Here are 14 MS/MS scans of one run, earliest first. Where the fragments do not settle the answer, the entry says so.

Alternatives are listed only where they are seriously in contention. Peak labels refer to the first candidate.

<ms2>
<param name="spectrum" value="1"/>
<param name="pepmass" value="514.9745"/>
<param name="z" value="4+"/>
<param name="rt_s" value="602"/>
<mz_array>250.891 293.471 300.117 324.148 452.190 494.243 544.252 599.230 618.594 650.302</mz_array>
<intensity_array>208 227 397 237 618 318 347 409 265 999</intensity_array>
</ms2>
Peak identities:
650.30  y11++
452.19  b5
599.23  b6
300.12  b6++
Plausible peptides: {"HAEGGM[Oxidation]ASPDGHC[Carbamidomethyl]RPFDAK as its M+1 isotope": "tentative, 60%"}
Observed mass: 2055.869 Da (M+1 peak)

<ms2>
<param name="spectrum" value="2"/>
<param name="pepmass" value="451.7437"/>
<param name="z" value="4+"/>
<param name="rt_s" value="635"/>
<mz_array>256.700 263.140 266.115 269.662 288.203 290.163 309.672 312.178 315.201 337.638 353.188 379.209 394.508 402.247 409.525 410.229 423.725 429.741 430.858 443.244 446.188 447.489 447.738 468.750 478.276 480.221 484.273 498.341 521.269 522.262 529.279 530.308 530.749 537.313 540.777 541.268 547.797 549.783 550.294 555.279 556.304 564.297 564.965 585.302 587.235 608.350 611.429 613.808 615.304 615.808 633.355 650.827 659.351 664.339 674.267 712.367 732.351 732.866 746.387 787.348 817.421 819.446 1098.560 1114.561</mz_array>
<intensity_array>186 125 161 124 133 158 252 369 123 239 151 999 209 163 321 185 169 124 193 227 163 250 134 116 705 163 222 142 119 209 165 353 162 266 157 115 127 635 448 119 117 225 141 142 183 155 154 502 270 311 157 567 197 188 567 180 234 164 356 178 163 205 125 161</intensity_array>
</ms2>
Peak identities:
315.20  y3
819.45  y8
410.23  y8++
529.28  y10++
353.19  y10+++
615.30  y12++
650.83  y13++
732.35  y14++
564.30  y16+++
447.49  prec-NH3++++
447.74  prec-NH3++++ isotope
615.81  y12++ isotope
Plausible peptides: {"LKVYAGDTHPHAAQKPA": "tentative, 50%"}
Observed mass: 1802.946 Da

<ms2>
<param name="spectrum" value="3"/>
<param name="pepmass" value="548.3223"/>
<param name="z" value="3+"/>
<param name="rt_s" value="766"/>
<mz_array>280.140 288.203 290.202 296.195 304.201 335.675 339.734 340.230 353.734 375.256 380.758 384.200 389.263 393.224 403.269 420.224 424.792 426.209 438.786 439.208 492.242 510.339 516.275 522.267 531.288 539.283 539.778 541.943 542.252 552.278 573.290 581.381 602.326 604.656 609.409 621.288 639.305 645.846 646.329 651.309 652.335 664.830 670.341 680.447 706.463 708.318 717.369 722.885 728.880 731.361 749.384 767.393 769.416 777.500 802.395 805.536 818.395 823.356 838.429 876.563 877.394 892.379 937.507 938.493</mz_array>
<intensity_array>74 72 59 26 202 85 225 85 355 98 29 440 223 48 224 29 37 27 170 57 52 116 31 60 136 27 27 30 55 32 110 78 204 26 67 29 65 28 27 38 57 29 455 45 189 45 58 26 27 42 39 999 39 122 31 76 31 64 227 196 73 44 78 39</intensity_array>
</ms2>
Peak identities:
573.29  y5
670.34  y6
335.68  y6++
767.39  y7
384.20  y7++
838.43  y8
937.51  y9
510.34  b5
304.20  b6++
706.46  b7
353.73  b7++
805.54  b8
403.27  b8++
876.56  b9
438.79  b9++
652.34  y6-H2O
749.38  y7-H2O
296.20  PVV internal
492.24  PPPAE internal
621.29  PPPAEE internal
Plausible peptides: {"K[Methyl]KAPAPVVAPPPAEEK": "doubtful, 20%", "KK[Methyl]APAPVVAPPPAEEK": "doubtful, 20%"}
Observed mass: 1641.945 Da

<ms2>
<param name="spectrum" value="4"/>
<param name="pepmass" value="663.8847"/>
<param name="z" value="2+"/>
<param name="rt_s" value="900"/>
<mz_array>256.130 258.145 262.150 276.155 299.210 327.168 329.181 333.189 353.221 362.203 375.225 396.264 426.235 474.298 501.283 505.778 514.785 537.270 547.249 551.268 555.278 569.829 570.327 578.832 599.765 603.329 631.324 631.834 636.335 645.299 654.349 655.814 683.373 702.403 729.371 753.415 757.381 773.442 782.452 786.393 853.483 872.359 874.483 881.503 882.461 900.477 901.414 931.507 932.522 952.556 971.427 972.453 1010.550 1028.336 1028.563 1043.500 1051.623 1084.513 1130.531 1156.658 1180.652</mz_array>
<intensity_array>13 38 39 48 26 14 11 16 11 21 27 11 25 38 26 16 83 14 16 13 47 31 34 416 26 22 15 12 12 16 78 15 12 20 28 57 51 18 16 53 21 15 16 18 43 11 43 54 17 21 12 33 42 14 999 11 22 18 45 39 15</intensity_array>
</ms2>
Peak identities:
276.16  y2
375.23  y3
474.30  y4
603.33  y5
702.40  y6
773.44  y7
874.48  y8
931.51  y9
1028.56  y10
514.79  y10++
1156.66  y11
578.83  y11++
299.21  b3
396.26  b4
853.48  b9
952.56  b10
1051.62  b11
1180.65  b12
258.15  y2-H2O
1010.55  y10-H2O
505.78  y10-H2O++
569.83  y11-H2O++
570.33  y11-NH3++
256.13  PGT internal
327.17  PGTA internal
329.18  GTAV internal
426.24  PGTAV internal
555.28  PGTAVE internal
Plausible peptides: {"AVKPGTAVEVVEK": "confident, 99%"}
Modified residues: none; Calculated monoisotopic mass: 1325.7555 Da; Protein match: Small ribosomal subunit protein uS4A (rpsD1, Q1D749); Observed mass: 1325.755 Da

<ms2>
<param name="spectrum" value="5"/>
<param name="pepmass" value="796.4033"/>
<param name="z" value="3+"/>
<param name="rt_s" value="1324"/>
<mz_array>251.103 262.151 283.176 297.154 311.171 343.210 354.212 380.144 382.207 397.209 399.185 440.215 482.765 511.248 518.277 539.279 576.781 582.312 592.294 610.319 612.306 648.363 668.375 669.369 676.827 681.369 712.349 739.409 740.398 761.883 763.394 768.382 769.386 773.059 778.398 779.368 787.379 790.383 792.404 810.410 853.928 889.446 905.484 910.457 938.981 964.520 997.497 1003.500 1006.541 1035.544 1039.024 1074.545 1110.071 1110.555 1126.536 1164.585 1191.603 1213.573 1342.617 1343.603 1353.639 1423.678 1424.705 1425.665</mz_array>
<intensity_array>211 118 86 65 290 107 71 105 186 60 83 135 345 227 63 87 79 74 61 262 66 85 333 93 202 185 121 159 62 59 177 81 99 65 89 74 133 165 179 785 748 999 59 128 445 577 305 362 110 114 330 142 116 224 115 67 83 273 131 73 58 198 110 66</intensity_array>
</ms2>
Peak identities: none
Plausible peptides: unknown
Observed mass: 2386.188 Da

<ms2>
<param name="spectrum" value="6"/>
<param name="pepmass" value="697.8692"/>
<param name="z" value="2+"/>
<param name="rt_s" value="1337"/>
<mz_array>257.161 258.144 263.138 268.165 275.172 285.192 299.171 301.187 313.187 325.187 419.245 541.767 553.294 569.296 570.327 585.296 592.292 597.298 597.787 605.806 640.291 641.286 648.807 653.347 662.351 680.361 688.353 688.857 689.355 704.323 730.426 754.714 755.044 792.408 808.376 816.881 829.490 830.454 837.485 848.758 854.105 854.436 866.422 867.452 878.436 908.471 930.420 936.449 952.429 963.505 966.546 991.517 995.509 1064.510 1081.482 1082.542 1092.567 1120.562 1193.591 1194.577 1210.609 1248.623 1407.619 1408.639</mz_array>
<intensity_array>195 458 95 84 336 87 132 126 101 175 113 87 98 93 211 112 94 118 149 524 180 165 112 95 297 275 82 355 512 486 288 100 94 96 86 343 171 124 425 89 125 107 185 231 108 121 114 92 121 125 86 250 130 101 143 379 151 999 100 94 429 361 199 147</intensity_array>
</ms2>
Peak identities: none
Plausible peptides: no reliable match
Observed mass: 1393.724 Da

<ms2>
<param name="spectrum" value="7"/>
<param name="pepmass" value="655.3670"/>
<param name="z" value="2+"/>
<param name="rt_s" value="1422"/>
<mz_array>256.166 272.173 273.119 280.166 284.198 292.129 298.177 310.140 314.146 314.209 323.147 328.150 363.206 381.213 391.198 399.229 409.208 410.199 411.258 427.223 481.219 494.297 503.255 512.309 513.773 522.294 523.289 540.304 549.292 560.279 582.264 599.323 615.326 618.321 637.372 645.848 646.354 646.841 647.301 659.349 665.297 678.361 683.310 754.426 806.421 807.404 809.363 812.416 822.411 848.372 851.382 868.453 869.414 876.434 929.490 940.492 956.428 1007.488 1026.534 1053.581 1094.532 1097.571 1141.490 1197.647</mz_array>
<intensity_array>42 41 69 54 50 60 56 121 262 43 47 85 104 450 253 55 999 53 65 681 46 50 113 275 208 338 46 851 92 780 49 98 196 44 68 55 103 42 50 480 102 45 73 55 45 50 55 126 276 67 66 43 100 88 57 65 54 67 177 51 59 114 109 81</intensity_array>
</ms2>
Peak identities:
615.33  y5
929.49  y8
1026.53  y9
513.77  y9++
1097.57  y10
549.29  y10++
284.20  b3
Plausible peptides: {"IVAPSQVPWGQK": "leaning, 65%"}
Observed mass: 1308.719 Da

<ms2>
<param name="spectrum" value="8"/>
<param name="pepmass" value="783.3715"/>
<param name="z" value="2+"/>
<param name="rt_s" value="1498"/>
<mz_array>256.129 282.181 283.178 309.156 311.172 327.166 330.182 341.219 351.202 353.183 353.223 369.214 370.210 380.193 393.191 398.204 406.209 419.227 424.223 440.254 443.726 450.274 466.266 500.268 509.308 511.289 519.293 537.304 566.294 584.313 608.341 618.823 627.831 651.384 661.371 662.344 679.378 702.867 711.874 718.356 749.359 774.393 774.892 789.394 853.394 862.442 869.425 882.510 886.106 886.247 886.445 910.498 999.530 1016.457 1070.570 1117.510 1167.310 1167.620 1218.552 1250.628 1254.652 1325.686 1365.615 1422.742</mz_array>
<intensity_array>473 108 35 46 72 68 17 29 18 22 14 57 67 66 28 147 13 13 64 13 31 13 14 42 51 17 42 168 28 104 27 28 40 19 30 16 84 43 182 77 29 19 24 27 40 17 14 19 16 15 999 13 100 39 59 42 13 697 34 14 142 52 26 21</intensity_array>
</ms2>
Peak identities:
853.39  y7
1016.46  y8
1117.51  y9
1218.55  y10
1365.62  y11
330.18  b3-H2O
Plausible peptides: {"VTFTTYGEDYIEK": "fairly confident, 85%"}
Modified residues: none; Calculated monoisotopic mass: 1564.7297 Da; Protein match: Lipoprotein (MXAN_7333, Q1CVX7); Observed mass: 1564.728 Da

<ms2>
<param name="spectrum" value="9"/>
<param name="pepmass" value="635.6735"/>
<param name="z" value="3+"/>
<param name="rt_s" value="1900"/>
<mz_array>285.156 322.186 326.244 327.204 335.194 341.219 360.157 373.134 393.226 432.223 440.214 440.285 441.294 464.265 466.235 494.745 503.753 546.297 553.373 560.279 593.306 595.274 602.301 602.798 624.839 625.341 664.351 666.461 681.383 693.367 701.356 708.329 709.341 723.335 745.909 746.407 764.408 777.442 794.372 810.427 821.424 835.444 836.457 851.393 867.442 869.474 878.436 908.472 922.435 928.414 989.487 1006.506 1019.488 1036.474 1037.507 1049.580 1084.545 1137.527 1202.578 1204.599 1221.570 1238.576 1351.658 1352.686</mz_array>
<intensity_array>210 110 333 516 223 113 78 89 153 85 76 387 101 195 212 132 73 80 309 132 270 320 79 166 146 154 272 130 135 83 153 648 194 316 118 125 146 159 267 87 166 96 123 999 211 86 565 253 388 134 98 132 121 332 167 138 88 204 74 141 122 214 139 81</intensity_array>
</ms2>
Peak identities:
335.19  y3
466.24  y4
595.27  y5
723.34  y6
794.37  y7
851.39  y8
922.44  y9
1036.47  y10
1137.53  y11
1238.58  y12
1351.66  y13
327.20  b3
440.29  b4
553.37  b5
666.46  b6
326.24  IVL internal
Plausible peptides: {"NIVLILTTNAGAQEMSTK as its M+1 isotope": "fairly confident, 90%"}
Modified residues: none; Calculated monoisotopic mass: 1903.0085 Da; Protein match: ATP-dependent Clp protease, ATP-binding subunit ClpA (clpA, Q1CZL2); Observed mass: 1903.999 Da (M+1 peak)

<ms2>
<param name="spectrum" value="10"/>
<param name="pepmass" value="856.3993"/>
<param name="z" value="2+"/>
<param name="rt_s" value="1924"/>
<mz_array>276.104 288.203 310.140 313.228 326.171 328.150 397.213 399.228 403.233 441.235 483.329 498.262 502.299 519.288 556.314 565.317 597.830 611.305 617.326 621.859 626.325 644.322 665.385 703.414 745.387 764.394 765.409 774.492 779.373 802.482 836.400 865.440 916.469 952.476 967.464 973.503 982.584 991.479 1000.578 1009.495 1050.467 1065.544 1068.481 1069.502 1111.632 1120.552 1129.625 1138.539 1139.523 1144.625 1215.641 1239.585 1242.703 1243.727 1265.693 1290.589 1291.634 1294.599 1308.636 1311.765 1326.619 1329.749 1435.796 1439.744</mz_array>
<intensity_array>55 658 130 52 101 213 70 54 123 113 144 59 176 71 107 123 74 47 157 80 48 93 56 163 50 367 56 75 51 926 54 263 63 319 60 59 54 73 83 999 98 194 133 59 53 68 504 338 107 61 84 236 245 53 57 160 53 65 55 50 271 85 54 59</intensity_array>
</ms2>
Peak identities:
644.32  y7
745.39  y8
519.29  b4
779.37  b6
836.40  b7
1068.48  b9
1294.60  b11
626.33  y7-H2O
1050.47  b9-H2O
Plausible peptides: {"ILYEMEGMTPEVATGA": "fairly confident, 90%"}
Modified residues: none; Calculated monoisotopic mass: 1710.7845 Da; Protein match: Large ribosomal subunit protein uL16 (rplP, Q1D768); Observed mass: 1710.784 Da

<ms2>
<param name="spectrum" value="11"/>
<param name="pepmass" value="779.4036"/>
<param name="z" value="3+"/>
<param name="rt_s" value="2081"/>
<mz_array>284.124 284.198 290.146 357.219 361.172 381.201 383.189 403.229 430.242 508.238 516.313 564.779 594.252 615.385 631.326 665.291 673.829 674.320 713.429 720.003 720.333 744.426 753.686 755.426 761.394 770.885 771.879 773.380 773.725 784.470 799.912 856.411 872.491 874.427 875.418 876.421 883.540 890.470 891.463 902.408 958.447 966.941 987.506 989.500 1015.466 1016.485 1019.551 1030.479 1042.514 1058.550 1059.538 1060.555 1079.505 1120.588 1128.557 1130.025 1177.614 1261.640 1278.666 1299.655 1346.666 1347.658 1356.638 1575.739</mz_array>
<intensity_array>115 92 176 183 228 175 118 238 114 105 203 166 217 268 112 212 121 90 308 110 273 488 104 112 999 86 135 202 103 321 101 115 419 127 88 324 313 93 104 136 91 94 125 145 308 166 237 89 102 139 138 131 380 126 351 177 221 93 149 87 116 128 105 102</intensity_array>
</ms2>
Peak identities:
290.15  y2
403.23  y3
516.31  y4
615.39  y5
744.43  y6
872.49  y7
1019.55  y8
1120.59  y9
1177.61  y10
1278.67  y11
874.43  b8
987.51  b9
1058.55  b10
1261.64  y11-NH3
631.33  y11-NH3++
1059.54  y19-H2O++
284.12  b3-H2O
856.41  b8-H2O
1299.66  b13-H2O
1575.74  b15-NH3
773.73  prec-NH3+++
Plausible peptides: {"EATSKVEELATGTFQEVILDR": "confident, 99%"}
Modified residues: none; Calculated monoisotopic mass: 2335.1907 Da; Protein match: oxoglutarate dehydrogenase (succinyl-transferring) (sucA, Q1CZK3); Observed mass: 2335.189 Da

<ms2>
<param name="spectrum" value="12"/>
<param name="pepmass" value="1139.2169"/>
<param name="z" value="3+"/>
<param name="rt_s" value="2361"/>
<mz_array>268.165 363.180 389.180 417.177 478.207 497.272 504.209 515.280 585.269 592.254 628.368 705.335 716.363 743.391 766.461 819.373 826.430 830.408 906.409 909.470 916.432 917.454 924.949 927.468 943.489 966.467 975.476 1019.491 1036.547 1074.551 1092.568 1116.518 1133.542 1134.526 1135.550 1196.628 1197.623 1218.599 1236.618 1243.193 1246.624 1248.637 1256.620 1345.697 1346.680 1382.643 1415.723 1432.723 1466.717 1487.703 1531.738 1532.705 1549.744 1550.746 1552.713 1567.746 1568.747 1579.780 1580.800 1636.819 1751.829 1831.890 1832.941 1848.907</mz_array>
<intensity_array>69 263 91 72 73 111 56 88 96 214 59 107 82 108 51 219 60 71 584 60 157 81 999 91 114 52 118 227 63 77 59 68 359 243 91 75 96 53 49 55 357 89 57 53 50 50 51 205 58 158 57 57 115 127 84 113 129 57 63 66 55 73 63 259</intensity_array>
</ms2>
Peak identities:
363.18  y3
478.21  y4
592.25  y5
705.34  y6
819.37  y7
906.41  y8
1019.49  y9
1133.54  y10
1246.62  y11
1345.70  y12
1432.72  y13
1579.78  y14
1636.82  y15
1751.83  y16
1848.91  y17
924.95  y17++
975.48  y18++
515.28  b6
628.37  b7
743.39  b8
1092.57  b11
1236.62  b13
1466.72  b15
1567.75  b16
1116.52  y10-NH3
1415.72  y13-NH3
1831.89  y17-NH3
916.43  y17-NH3++
966.47  y18-H2O++
268.17  b3-H2O
497.27  b6-H2O
826.43  b9-H2O
927.47  b10-H2O
1074.55  b11-H2O
1218.60  b13-H2O
1549.74  b16-H2O
417.18  PN[Deamidated]GF internal
504.21  PN[Deamidated]GFS internal
1550.75  b16-H2O isotope
1568.75  b16 isotope
Plausible peptides: {"LTATGALDTTFGSTETPN[Deamidated]GFSVLNLSNLNDGMR": "fairly confident, 90%"}
Modified residues: deamidation on N18; Calculated monoisotopic mass: 3414.6249 Da; Protein match: Conserved domain protein (MXAN_5024, Q1D2E4); Observed mass: 3414.629 Da

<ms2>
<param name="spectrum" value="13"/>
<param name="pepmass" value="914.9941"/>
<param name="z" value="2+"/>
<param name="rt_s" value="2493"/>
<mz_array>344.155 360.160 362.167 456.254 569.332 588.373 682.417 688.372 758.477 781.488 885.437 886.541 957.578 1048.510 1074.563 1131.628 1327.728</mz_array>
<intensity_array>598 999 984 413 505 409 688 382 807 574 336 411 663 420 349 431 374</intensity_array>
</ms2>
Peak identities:
362.17  y3
688.37  y7
1048.51  y10
456.25  b5
569.33  b6
682.42  b7
781.49  b8
344.16  y3-H2O
Plausible peptides: {"VLDGAILVLC[Carbamidomethyl]SVAGVQSQ": "fairly confident, 90%"}
Modified residues: carbamidomethylation on C10; Calculated monoisotopic mass: 1827.9764 Da; Protein match: Elongation factor G 1 (fusA1, Q1D9P5); Observed mass: 1827.974 Da

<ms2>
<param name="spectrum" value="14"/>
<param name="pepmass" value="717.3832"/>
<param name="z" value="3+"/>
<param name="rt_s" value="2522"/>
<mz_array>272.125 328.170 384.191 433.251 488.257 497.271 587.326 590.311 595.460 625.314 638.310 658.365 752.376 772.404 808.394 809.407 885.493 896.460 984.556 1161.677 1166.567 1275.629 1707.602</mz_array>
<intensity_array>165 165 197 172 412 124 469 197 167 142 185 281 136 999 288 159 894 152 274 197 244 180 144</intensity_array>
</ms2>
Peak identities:
488.26  y4
587.33  y5
658.37  y6
772.40  y7
885.49  y8
984.56  y9
384.19  b5-H2O
497.27  b6-H2O
Plausible peptides: {"SGGLSLFYVNQVLNAVNQAR": "fairly confident, 90%"}
Modified residues: none; Calculated monoisotopic mass: 2149.1280 Da; Protein match: Alkaline phosphatase (MXAN_1389, Q1DCH7); Observed mass: 2149.128 Da

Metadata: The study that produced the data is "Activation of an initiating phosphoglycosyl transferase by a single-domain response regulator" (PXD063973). In terms of species, the sample is from Myxococcus xanthus DK 1622. The sample: strain: DK1622 background; material: cells. Digestion enzyme: trypsin. These are HCD spectra acquired on Orbitrap Exploris 480.